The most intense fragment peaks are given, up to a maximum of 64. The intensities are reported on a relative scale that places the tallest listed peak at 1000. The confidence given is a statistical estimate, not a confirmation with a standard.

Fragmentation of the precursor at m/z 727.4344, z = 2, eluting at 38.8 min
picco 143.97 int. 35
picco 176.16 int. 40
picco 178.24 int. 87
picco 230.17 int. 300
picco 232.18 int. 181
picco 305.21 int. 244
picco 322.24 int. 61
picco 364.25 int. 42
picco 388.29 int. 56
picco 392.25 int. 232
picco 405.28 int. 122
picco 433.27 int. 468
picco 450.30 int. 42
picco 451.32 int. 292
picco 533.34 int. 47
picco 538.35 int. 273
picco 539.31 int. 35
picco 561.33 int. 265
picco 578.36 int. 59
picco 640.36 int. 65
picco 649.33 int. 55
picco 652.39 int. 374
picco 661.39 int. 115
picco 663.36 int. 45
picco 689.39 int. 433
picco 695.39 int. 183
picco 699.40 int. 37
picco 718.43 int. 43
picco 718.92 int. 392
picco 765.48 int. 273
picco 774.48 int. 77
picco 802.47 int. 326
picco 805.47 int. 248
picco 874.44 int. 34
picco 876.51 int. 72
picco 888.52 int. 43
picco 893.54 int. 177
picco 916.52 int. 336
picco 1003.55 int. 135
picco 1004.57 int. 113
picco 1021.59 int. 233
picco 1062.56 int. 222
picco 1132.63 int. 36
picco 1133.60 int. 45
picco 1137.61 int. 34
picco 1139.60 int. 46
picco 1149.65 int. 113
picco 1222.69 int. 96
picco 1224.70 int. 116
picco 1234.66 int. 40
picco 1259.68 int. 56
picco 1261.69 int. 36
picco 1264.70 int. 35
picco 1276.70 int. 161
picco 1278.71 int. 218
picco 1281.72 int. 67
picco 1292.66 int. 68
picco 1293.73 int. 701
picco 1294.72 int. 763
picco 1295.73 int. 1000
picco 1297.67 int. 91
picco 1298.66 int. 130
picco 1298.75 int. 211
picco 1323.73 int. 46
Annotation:
- 451.32: y1 +K(tmtpro)
- 538.35: y2 +S
- 652.39: y3 +N
- 765.48: y4 +L
- 893.54: y5 +Q
- 1021.59: y6 +Q
- 433.27: b1 +(tmtpro)-Q
- 561.33: b2 +Q
- 689.39: b3 +Q
- 802.47: b4 +L
- 916.52: b5 +N
- 1003.55: b6 +S
- 876.51: y5-NH3
- 1004.57: y6-NH3
- 405.28: a1
- 533.34: a2
- 661.39: a3
- 774.48: a4
- 888.52: a5
- 718.43: precursor-H2O 2+
- 718.92: precursor-NH3 2+
- 305.21: tag ion
Assignment: (tmtpro)-QQQLNSK(tmtpro), probability 0.99
Modified residues: a TMTpro tag on the N-terminus and a TMTpro tag on K7 | Chemical formula: C50[13C]14H110N14[15N]4O19 | Precursor mass error: -0.2 ppm | Explained intensity: 44% | Source protein: STE20-like serine/threonine-protein kinase (SLK, Q9H2G2) | Location: 845-851 | Neutral mass: 1452.854 Da | Specificity: one end was not made by the enzyme

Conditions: The specimen is from Homo sapiens. Conditions of this sample: strain: GSC456; material: glioblastoma stem cells; health: glioblastoma; fraction: 04. The enzyme used for digestion was trypsin. Instrument and fragmentation method: Orbitrap Fusion Lumos, HCD.